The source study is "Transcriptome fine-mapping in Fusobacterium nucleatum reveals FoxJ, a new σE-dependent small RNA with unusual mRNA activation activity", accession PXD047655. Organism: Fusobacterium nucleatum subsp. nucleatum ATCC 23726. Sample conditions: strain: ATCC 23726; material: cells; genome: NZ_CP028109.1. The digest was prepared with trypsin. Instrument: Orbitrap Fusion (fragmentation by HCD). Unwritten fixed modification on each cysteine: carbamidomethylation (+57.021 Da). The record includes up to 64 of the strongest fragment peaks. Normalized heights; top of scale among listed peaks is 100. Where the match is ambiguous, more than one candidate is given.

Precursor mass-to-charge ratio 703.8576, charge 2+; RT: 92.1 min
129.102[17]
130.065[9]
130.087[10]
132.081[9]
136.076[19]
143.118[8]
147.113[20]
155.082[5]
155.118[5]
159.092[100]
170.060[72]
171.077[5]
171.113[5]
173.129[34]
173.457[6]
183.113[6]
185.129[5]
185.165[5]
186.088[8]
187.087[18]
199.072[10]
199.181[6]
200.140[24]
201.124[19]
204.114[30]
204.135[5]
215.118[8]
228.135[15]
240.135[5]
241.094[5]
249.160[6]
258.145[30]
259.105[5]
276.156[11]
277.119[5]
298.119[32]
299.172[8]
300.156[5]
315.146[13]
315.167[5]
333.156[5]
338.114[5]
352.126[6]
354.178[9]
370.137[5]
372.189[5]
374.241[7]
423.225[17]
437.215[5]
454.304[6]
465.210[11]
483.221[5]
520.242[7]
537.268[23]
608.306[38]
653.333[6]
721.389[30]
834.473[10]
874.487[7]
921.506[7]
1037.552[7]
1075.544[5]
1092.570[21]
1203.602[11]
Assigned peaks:
147.113  y1 +K
276.156  y2 +E
423.225  y3 +F
537.268  y4 +N
608.306  y5 +A
721.389  y6 +I
834.473  y7 +I
921.506  y8 +S
1092.570  y10 +GN
315.146  b2 +WQ
129.102  y1-H2O
130.087  y1-NH3
258.145  y2-H2O
520.242  y4-NH3
1075.544  y10-NH3
1203.602  y11-NH3
298.119  b2-NH3
173.129  internal SI-CO
183.113  internal SI-H2O
185.129  internal IA
186.088  internal QG
201.124  internal SI
241.094  internal GNS-H2O
259.105  internal GNS
277.119  internal FE
299.172  internal IAN
315.167  internal NSI
333.156  internal ANF
372.189  internal GNSI
159.092  Imm-W
Putative peptide: WQGNSIIANFEK (confident)
Chemical formula: C64H95N17O19 | Precursor error: +1.2 ppm | Share of listed intensity explained: 59% | Cleavages seen: 9 of 11 | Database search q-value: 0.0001 | Organism: Fusobacterium nucleatum | Neutral mass: 1405.701 Da